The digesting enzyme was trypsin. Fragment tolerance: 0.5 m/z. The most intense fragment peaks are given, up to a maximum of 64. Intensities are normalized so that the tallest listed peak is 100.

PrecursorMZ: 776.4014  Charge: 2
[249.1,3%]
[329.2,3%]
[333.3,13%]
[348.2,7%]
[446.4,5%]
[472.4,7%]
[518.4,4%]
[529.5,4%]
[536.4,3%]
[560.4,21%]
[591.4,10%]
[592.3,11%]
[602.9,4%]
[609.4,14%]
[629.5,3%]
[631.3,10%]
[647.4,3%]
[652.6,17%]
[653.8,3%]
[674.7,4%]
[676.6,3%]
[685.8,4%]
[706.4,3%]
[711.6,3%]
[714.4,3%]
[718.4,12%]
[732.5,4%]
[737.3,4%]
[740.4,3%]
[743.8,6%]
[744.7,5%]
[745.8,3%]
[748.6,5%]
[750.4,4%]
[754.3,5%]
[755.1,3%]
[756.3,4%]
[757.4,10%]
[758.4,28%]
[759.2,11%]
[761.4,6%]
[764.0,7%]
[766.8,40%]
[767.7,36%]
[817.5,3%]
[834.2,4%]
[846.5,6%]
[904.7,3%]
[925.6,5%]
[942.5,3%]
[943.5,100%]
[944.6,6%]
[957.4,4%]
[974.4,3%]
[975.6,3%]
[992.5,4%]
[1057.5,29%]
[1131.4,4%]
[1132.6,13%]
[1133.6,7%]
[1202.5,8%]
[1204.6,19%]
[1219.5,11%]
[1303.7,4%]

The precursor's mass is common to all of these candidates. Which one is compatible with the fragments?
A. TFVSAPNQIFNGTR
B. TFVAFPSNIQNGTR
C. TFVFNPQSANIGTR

Which one? C, TFVFNPQSANIGTR.

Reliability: very high
Fragment assignments: [(333.3, "y3"), (446.4, "y4"), (560.4, "y5"), (631.3, "y6"), (718.4, "y7"), (846.5, "y8"), (943.5, "y9"), (472.4, "y9^2"), (1057.5, "y10"), (529.5, "y10^2"), (1204.6, "y11"), (602.9, "y11^2"), (1303.7, "y12"), (652.6, "y12^2"), (249.1, "b2"), (348.2, "b3"), (609.4, "b5"), (706.4, "b6"), (992.5, "b9"), (1219.5, "b11"), (591.4, "b5-H2O"), (592.3, "b5-NH3"), (817.5, "b7-NH3"), (974.4, "b9-H2O"), (944.6, "y9+i")]